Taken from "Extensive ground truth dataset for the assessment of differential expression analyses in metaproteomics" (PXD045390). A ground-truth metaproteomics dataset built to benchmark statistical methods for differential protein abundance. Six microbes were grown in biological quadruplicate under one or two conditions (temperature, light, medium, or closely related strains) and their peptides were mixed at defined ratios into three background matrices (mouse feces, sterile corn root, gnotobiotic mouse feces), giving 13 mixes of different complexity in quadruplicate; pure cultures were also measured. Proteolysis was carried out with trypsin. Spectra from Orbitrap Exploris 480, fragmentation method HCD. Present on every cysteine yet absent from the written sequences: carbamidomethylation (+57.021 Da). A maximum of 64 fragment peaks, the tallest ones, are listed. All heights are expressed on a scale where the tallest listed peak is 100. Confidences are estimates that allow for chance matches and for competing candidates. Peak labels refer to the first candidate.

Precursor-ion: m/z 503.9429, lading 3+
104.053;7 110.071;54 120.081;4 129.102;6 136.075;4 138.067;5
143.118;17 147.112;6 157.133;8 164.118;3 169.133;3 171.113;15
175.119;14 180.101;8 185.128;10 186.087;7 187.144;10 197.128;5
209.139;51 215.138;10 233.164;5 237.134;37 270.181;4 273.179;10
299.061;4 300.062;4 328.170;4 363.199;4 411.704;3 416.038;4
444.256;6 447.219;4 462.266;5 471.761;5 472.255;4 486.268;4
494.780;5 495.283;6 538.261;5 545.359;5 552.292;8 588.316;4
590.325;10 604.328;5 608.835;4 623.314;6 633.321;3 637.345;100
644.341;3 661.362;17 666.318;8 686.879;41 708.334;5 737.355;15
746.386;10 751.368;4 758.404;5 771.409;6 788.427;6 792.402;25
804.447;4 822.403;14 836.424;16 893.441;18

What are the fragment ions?
110.071 -> immonium H, 143.118 -> int(GL-CO), 171.113 -> int(GL), 175.119 -> y1, 209.139 -> a2, 237.134 -> b2, 270.181 -> int(VGL), 273.179 -> y4++, 444.256 -> y8++, 486.268 -> int(DTIR), 552.292 -> y10++, 608.835 -> y11++, 623.314 -> b6, 637.345 -> y12++, 686.879 -> y13++, 771.409 -> y7-NH3

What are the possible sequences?
HVGLSEVGADTIRR
Posterior probability: 0.99
Looks chimeric with: LTMAQVSTR/2 at m/z 503.77, with 215.138 -> b2, 363.199 -> y3, 462.266 -> y4, 590.325 -> y5, 644.341 -> b6, 661.362 -> y6, 792.402 -> y7